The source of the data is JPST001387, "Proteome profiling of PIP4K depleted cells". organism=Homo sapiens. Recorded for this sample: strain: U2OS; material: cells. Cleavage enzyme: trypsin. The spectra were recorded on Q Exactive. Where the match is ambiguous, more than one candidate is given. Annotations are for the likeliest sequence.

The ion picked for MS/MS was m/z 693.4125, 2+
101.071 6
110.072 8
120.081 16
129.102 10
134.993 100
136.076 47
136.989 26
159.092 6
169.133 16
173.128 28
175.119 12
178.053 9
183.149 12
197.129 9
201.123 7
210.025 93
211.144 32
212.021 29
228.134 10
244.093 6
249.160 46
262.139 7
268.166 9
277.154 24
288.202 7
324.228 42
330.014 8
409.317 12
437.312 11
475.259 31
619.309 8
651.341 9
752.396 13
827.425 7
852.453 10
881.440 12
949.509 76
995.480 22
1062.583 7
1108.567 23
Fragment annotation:
y1	175.119
a2	183.149
b2	211.144
int(GPL)	268.166
y2	288.202
b3	324.228
a4	409.317
b4	437.312
y9^2+	475.259
y8	852.453
y9	949.509
y10	1062.583
Ranked matches: {"LPLLPPESPGPLR": "99%"}
Mods: none
Theoretical neutral mass: 1384.8078 Da
Explained intensity: 30%
Measured neutral mass: 1384.810 Da
Probable co-eluting peptide: LYLNETFSELR/2 at m/z 692.86, with b2 277.154, y5 651.341, y6 752.396, b7 881.440, y8 995.480, y9 1108.567